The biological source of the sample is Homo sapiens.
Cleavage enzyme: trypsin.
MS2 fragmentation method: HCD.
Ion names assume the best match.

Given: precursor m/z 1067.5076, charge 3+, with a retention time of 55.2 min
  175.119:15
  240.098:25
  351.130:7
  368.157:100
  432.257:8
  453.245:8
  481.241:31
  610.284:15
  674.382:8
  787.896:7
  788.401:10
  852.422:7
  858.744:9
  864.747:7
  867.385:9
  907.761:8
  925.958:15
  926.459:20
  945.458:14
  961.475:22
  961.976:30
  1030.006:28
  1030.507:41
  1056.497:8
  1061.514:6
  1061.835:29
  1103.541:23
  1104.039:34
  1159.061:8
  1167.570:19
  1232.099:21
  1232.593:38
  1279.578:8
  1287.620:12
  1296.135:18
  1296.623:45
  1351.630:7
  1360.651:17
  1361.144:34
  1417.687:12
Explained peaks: 175.12 y1+ | 432.26 y3+ | 674.38 y5+ | 787.90 y12++ | 852.42 y13++ | 925.96 y14++ | 961.48 y15++ | 1030.01 y16++ | 1103.54 y17++ | 1167.57 y18++ | 1232.10 y19++ | 1360.65 y21++ | 240.10 b2+ | 368.16 b3+ | 481.24 b4+ | 610.28 b5+ | 867.39 b7+ | 1279.58 b10+ | 1159.06 y18-NH3++ | 1351.63 y21-H2O++ | 351.13 b3-NH3+ | 453.25 a4+ | 1061.51 prec-H2O+++ | 1061.84 prec-NH3+++ | 788.40 y12++ iso1 | 926.46 y14++ iso1 | 961.98 y15++ iso1 | 1030.51 y16++ iso1 | 1104.04 y17++ iso1 | 1232.59 y19++ iso1 | 1361.14 y21++ iso1
First choice: (pyro)-QQQLEQEQFHAFEEMIRNQELEKER [secure]
Modifications: cyclisation to pyroglutamate on the N-terminus
Molecular formula: C137H210N40O47S
Calculated mass: 3199.4993 Da
Precursor error: +0.5 ppm
Share of listed intensity explained: 83%
Bond coverage: 15 of 24
Protein match: STAM-binding protein (STAMBP, O95630)
Measured neutral mass: 3199.501 Da
Order not shown by the fragments: Q1-Q2, E14-E20, L21-E22, K23-E24